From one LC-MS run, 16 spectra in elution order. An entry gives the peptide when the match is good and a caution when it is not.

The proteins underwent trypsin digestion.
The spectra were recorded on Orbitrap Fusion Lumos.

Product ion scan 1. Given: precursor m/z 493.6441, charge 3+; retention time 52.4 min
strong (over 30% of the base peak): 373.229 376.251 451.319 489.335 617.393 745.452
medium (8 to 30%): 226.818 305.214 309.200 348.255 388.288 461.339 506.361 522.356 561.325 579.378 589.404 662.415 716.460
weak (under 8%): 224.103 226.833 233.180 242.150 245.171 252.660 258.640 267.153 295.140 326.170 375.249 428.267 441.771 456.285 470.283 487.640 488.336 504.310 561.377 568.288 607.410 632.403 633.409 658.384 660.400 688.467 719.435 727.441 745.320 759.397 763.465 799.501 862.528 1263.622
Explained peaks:
451.319: y1
522.356: y2
579.378: y3
662.415: y4
763.465: y5
862.528: y6
376.251: b1
489.335: b2
617.393: b3
716.460: b4
745.452: y5-18
373.229: y5-18^2
799.501: b5-18
348.255: a1
461.339: a2
589.404: a3
688.467: a4
487.640: prec-18^3
242.150: internal IQ
305.214: tag ion
Rank 1: [TMTpro]-AIQVTT[Dehydrated]GAK[TMTpro]
Probability correct: 80%
Close rivals: [TMTpro]-AIQVT[Dehydrated]TGAK[TMTpro], probability 5%

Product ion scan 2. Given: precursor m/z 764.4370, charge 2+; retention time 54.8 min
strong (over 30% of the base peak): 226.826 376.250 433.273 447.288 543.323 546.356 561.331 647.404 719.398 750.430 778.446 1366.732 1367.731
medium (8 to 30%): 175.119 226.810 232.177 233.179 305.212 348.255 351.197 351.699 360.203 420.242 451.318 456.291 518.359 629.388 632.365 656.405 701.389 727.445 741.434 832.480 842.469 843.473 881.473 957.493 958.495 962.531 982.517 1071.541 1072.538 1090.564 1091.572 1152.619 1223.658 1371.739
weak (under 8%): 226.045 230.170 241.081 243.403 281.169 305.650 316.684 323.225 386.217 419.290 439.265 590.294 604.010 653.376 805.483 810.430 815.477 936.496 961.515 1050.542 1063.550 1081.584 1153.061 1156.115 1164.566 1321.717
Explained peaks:
451.318: y1
653.376: y3
750.430: y4
881.473: y5
982.517: y6
1081.584: y7
1152.619: y8
376.250: b1
447.288: b2
546.356: b3
647.404: b4
778.446: b5
962.531: b7
629.388: b4-18
348.255: a1
419.290: a2
518.359: a3
305.212: tag ion
Rank 1: [TMTpro]-AAVTMPSS[Formyl]K[TMTpro]
Probability correct: 80%
Close rivals: [TMTpro]-AAVTMPS[Formyl]SK[TMTpro], probability 10%

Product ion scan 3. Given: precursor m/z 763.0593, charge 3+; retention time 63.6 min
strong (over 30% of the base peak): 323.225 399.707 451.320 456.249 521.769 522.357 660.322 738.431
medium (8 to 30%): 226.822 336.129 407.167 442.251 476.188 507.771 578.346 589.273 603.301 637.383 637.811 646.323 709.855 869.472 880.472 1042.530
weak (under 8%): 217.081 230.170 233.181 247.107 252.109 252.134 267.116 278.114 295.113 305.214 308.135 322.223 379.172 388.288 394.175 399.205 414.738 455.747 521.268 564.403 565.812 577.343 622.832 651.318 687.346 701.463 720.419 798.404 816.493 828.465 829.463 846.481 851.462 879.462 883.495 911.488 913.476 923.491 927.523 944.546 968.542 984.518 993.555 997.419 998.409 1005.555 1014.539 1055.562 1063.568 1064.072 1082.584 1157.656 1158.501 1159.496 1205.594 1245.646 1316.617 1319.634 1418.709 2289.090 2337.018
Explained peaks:
451.320: y1
522.357: y2
637.383: y3
738.431: y4
869.472: y5
968.542: y6
1082.584: y7
1245.646: y8
798.404: b5
399.707: b5^2
911.488: b6
456.249: b6^2
1042.530: b7
521.769: b7^2
1205.594: b8
603.301: b8^2
1319.634: b9
660.322: b9^2
1418.709: b10
709.855: b10^2
720.419: y4-18
851.462: y5-18
651.318: b9-18^2
883.495: a6
1014.539: a7
217.081: internal TD
267.116: internal MY-28
278.114: internal YN
295.113: internal MY
305.214: tag ion
Rank 1: [TMTpro]-Q[Ammonia-loss]SHASIMYNVMTDAK[TMTpro]
Probability correct: 70%
Close rivals: something else, probability 30%

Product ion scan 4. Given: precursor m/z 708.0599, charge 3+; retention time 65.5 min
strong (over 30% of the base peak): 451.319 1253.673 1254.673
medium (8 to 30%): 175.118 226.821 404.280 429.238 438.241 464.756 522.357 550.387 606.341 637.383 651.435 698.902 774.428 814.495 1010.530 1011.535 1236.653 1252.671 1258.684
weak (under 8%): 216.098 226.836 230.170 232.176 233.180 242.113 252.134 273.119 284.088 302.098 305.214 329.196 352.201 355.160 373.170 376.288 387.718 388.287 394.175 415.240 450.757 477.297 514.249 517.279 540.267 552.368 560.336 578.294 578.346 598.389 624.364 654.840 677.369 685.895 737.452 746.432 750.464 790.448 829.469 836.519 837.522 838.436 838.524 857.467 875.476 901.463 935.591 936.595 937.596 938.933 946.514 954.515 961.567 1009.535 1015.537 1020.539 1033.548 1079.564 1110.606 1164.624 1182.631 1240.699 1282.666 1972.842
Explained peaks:
451.319: y1
550.387: y2
651.435: y3
814.495: y4
961.567: y5
477.297: b2
606.341: b3
774.428: b5
875.476: b6
946.514: b7
1033.548: b8
857.467: b6-18
1015.537: b8-18
578.346: a3
746.432: a5
305.214: tag ion
Rank 1: [TMTpro]-TAT[Formyl]PATASQFYTVK[TMTpro]
Probability correct: 70%
Close rivals: something else, probability 30%

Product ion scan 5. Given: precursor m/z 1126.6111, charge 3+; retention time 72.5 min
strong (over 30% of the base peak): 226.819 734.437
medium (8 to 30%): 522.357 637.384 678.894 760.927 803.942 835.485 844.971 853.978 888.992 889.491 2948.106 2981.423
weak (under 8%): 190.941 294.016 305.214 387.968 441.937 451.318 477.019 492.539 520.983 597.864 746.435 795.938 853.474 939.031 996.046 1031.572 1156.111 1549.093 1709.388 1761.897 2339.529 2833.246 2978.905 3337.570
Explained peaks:
451.318: y1
522.357: y2
637.384: y3
734.437: y4
835.485: y5
678.894: b6^2
803.942: b8^2
853.474: b9^2
888.992: b10^2
305.214: tag ion
889.491: b10^2 13C
Rank 1: [TMTpro]-VK[TMTpro]DQNYYSVAVNAGYYVTPN[Deamidated]AK[TMTpro]
Probability correct: 90%
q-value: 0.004

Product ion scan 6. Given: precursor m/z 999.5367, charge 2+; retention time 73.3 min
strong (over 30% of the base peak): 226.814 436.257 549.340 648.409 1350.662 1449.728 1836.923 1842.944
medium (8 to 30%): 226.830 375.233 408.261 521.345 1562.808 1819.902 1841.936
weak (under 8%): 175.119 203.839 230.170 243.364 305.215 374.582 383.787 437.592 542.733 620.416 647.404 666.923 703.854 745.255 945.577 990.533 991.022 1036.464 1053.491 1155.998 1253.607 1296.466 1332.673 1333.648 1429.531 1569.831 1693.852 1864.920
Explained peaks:
175.119: y1
375.233: y3
1053.491: y9
1253.607: y11
1350.662: y12
1449.728: y13
1562.808: y14
436.257: b1
549.340: b2
648.409: b3
945.577: b6
1036.464: y9-17
1332.673: y12-18
1333.648: y12-17
1693.852: b13-17
408.261: a1
521.345: a2
620.416: a3
990.533: prec-18^2
991.022: prec-17^2
305.215: tag ion
Rank 1: [TMTpro]-MIVPTVNNSYAESLR
Probability correct: 99%
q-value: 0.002

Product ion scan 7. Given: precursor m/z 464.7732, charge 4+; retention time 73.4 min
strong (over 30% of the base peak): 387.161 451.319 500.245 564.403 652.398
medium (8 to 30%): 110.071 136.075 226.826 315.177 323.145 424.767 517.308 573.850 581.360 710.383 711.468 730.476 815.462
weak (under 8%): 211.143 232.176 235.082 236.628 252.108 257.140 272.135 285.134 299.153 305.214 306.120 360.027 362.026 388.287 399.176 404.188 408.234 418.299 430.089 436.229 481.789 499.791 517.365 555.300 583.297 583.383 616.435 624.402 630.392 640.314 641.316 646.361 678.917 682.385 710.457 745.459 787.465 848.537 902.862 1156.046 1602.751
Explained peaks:
451.319: y1
564.403: y2
711.468: y3
424.767: y4^2
481.789: y5^2
517.308: y6^2
573.850: y7^2
630.392: y8^2
678.917: y9^2
272.135: b2
387.161: b3
500.245: b4
299.153: b5^2
710.383: b6
682.385: a6
211.143: internal IP
252.108: internal NH
257.140: internal HF-28
285.134: internal HF
323.145: internal ANH
399.176: internal NHF
436.229: internal LANH
646.361: internal PLLANH
110.071: immonium H
305.214: tag ion
Rank 1: RDDIPLLANHFLK[TMTpro]
Probability correct: 99%
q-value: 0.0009

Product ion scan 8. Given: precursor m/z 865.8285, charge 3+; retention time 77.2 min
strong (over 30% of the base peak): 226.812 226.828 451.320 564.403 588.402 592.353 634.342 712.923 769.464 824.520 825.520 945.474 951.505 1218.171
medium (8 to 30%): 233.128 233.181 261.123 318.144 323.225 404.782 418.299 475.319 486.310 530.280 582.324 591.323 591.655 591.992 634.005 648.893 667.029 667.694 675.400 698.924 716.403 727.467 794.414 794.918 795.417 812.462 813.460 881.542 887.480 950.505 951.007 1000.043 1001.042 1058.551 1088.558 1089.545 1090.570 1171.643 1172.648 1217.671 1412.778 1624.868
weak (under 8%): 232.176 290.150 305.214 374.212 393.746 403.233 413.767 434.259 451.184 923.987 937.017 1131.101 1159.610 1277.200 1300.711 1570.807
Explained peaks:
374.212: y4
716.403: y8
945.474: y11
1058.551: y12
1171.643: y13
1412.778: y15
1624.868: y17
404.782: b2^2
486.310: b3^2
592.353: b5^2
648.893: b6^2
712.923: b7^2
769.464: b8^2
305.214: tag ion
1172.648: y13 13C
Rank 1: [TMTpro]-AK[TMTpro]YPDLQIIGGN[Deamidated]VATAAGAR
Probability correct: 80%
Close rivals: something else, probability 20%

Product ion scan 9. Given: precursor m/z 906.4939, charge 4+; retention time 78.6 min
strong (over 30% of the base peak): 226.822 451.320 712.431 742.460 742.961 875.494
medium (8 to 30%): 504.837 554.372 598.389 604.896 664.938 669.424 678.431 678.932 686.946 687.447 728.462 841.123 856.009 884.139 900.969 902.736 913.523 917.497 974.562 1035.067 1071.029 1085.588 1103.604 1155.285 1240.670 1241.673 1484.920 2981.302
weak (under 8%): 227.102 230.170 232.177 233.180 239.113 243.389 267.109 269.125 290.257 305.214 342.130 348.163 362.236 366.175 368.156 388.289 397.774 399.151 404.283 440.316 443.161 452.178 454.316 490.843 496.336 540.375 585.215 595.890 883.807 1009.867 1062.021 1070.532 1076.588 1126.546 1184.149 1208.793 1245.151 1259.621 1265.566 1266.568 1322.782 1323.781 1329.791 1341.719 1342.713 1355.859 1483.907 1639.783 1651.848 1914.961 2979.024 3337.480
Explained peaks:
451.320: y1
598.389: y2
712.431: y3
875.494: y4
974.562: y5
1103.604: y6
1240.670: y7
1341.719: y8
1070.532: y16^2
362.236: b1
397.774: b2^2
454.316: b3^2
504.837: b4^2
554.372: b5^2
1208.793: b6
604.896: b6^2
1355.859: b7
678.431: b7^2
1483.907: b8
742.460: b8^2
883.807: b19^3
1085.588: y6-18
1062.021: y16-17^2
595.890: b6-18^2
669.424: b7-18^2
227.102: internal PE
239.113: internal TH
267.109: internal HE
342.130: internal PEN[Deamidated]
366.175: internal HEV
368.156: internal THE
399.151: internal PEN[Deamidated]G
585.215: internal PEN[Deamidated]GGE
305.214: tag ion
678.932: b7^2 13C
742.961: b8^2 13C
1241.673: y7 13C
1342.713: y8 13C
1484.920: b8 13C
Rank 1: [TMTpro]-GK[TMTpro]LTVTFQPEN[Deamidated]GGETITHEVYNFK[TMTpro]
Probability correct: 95%

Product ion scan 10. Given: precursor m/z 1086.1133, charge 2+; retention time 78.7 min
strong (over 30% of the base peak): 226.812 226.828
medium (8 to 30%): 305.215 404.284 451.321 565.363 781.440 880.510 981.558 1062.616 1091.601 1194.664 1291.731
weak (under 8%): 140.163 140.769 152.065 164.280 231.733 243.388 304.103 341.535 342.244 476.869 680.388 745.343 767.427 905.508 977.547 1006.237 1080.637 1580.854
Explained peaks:
451.321: y1
565.363: y2
680.388: y3
767.427: y4
977.547: y6
1091.601: y8
404.284: b1
781.440: b4
880.510: b5
981.558: b6
1080.637: b7
1194.664: b9
1291.731: b10
1062.616: b7-18
305.215: tag ion
Rank 1: [TMTpro]-VFTEVTVGGPLSN[Deamidated]NK[TMTpro]
Probability correct: 98%
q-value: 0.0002

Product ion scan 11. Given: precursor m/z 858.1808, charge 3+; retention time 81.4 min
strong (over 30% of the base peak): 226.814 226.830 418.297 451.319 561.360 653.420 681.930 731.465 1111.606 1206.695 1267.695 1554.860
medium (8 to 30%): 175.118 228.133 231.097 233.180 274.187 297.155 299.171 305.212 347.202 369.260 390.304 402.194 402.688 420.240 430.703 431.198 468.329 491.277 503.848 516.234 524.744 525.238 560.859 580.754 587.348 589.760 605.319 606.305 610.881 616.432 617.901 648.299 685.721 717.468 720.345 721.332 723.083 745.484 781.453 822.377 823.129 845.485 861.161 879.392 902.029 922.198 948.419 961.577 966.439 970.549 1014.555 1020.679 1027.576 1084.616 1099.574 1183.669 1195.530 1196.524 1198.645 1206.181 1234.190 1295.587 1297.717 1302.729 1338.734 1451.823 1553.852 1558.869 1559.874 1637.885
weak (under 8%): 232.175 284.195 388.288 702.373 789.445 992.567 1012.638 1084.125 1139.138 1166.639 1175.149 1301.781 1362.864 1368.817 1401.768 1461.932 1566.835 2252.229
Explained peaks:
175.118: y1
274.187: y2
587.348: y5
702.373: y6
1014.555: y9
1111.606: y10
1267.695: y12
1338.734: y13
1451.823: y14
1566.835: y15
1637.885: y16
369.260: b1^2
468.329: b3^2
503.848: b4^2
561.360: b5^2
617.901: b6^2
653.420: b7^2
1362.864: b8
681.930: b8^2
1461.932: b9
731.465: b9^2
228.133: internal AGV
297.155: internal PAQ
305.212: tag ion
Rank 1: [TMTpro]-K[TMTpro]VVADIAGVPAQIN[Deamidated]IAEVR
Probability correct: 98%
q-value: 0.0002

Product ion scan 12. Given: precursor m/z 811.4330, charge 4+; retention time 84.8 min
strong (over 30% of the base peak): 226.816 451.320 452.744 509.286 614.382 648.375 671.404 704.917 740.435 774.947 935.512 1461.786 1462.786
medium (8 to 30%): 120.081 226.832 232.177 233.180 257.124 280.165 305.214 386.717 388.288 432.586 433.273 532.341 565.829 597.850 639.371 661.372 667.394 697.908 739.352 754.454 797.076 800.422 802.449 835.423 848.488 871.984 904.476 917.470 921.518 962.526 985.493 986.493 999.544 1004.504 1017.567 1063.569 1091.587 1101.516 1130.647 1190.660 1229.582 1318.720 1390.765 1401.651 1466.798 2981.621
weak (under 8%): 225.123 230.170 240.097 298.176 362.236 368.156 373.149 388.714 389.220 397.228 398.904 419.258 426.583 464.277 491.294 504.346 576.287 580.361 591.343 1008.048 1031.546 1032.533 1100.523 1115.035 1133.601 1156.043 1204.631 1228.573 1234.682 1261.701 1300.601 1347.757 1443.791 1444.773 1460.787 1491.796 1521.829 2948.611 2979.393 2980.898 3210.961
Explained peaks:
451.320: y1
614.382: y2
671.404: y3
802.449: y4
917.470: y5
1004.504: y6
419.258: b1
532.341: b2
597.850: b5^2
648.375: b6^2
704.917: b7^2
740.435: b8^2
935.512: b11^2
999.544: b12^2
1063.569: b13^2
986.493: y6-18
639.371: b6-18^2
504.346: a2
120.081: immonium F
305.214: tag ion
Rank 1: [TMTpro]-NLDDK[TMTpro]TIAS[Formyl]FQQQLSDMGYK[TMTpro]
Probability correct: 85%
Close rivals: something else, probability 15%
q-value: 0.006

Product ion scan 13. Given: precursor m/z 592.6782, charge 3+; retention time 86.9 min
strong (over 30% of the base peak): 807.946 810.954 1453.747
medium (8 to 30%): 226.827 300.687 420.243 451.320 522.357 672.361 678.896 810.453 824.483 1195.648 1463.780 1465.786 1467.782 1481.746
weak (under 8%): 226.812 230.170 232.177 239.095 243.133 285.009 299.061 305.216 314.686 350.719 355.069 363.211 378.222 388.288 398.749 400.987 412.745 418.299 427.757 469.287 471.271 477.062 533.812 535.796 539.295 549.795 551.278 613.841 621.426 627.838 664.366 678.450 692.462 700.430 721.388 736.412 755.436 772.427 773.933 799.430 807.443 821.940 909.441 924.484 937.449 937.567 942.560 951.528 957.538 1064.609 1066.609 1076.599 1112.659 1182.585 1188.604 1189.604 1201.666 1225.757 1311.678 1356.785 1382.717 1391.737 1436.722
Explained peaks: nothing assigned
Rank 1: unidentified

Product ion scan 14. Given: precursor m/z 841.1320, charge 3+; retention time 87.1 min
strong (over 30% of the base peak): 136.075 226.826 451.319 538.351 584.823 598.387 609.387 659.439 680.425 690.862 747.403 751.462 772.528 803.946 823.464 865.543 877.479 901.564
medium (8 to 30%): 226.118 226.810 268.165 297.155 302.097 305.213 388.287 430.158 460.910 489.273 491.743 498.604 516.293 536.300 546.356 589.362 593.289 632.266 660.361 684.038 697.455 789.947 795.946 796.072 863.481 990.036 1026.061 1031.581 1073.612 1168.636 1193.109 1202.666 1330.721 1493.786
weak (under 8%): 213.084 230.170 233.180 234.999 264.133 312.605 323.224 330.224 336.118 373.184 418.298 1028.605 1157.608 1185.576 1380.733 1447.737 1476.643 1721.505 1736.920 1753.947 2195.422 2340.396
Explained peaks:
451.319: y1
598.387: y2
697.455: y3
865.543: y5
1028.605: y6
660.361: y8^2
418.298: b1
546.356: b2
659.439: b3
772.528: b4
901.564: b5
1073.612: b7
1202.666: b8
1330.721: b9
1493.786: b10
680.425: y3-17
751.462: y4-17
268.165: internal PAV
302.097: internal EN[Deamidated]G
430.158: internal N[Deamidated]GEQ
136.075: immonium Y
305.213: tag ion
Rank 1: [TMTpro]-IQLLEN[Deamidated]GEQYYPAVFK[TMTpro]
Probability correct: 98%
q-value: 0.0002

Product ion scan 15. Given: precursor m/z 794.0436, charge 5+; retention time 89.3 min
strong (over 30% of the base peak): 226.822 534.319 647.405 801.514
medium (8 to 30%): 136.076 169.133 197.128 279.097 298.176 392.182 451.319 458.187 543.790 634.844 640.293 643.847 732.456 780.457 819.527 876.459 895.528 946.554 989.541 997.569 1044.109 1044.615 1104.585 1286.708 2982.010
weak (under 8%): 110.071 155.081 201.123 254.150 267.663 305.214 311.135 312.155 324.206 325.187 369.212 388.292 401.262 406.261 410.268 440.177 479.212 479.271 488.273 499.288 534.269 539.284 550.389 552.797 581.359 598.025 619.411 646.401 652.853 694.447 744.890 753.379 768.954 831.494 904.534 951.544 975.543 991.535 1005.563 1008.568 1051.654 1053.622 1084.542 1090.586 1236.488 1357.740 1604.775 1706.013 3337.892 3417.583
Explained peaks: nothing assigned
Rank 1: not identified

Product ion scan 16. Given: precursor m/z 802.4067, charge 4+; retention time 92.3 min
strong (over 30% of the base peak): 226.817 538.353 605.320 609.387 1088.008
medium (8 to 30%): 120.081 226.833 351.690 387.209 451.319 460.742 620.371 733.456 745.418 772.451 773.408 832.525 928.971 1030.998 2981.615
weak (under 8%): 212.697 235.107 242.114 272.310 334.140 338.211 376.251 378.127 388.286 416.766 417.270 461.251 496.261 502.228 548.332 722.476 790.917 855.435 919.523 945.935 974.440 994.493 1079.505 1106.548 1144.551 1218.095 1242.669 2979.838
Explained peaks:
451.319: y1
538.353: y2
609.387: y3
772.451: y4
919.523: y5
855.435: y12^2
928.971: y13^2
994.493: y14^2
605.320: b3
773.408: b5
1106.548: b8
745.418: a5
334.140: internal FAD
502.228: internal PAFAD
120.081: immonium F
Rank 1: [TMTpro]-DANPAFADLMFEQNGLNLFYASK[TMTpro] + a sodium ion in place of a proton (+21.982 Da) (site open)
Probability correct: 90%